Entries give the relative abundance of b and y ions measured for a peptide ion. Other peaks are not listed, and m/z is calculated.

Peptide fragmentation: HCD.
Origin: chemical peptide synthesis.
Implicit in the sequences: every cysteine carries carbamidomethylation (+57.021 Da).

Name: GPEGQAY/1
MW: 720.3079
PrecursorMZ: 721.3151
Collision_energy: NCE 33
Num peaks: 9
155.0815 51 b2
182.0812 15 y1
253.1183 16 y2
284.1241 100 b3
341.1456 26 b4
381.1768 9 y3
469.2041 31 b5
540.2413 32 b6
664.2937 11 y6

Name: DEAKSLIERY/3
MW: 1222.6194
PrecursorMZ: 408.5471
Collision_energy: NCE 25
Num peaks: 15
182.0812 2 y1
245.0768 22 b2
290.6581 11 y4++
316.1139 2 b3
338.1823 10 y2
444.2089 4 b4
454.7636 11 y7++
467.2249 100 y3
490.2822 67 y8++
531.2409 8 b5
554.8035 7 y9++
580.3090 50 y4
644.3250 24 b6
693.3930 9 y5
780.4250 40 y6

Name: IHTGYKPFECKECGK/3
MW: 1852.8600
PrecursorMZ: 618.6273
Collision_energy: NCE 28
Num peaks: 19
147.1128 5 y1
204.1343 7 y2
251.1503 62 b2
352.1979 8 b3
364.1649 10 y3
391.1702 2 y6++
493.2075 5 y4
577.7521 11 y9++
621.3025 2 y5
641.7996 6 y10++
723.3312 4 y11++
751.8420 20 y12++
781.3331 5 y6
802.3658 100 y13++
870.8953 4 y14++
910.3757 4 y7
1057.4441 2 y8
1073.5415 2 b9
1154.4969 21 y9

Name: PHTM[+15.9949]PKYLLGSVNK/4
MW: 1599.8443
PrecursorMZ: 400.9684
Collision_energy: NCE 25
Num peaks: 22
147.1128 9 y1
180.6157 2 y3++
224.1317 7 y4++
235.1190 19 b2
242.1047 3 b4++
252.6425 4 y5++
261.1557 34 y2
309.1845 1 y6++
336.1666 4 b3
354.6785 3 b6++
360.2242 20 y3
436.2102 24 b7++
447.2562 22 y4
483.2020 22 b4
492.7522 100 b8++
504.2776 92 y5
549.2943 4 b9++
577.8050 3 b10++
580.2548 2 b5
617.3617 3 y6
708.3497 11 b6
871.4131 2 b7

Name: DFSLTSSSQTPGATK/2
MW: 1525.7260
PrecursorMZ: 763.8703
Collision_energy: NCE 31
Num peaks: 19
147.1128 4 y1
248.1605 10 y2
263.1026 35 b2
319.1976 3 y3
350.1347 36 b3
376.2191 5 y4
463.2187 4 b4
473.2718 100 y5
564.2664 7 b5
574.3195 18 y6
651.2985 2 b6
702.3781 6 y7
789.4101 20 y8
876.4421 26 y9
963.4742 47 y10
1054.4688 2 b10
1064.5219 54 y11
1177.6060 7 y12
1264.6379 8 y13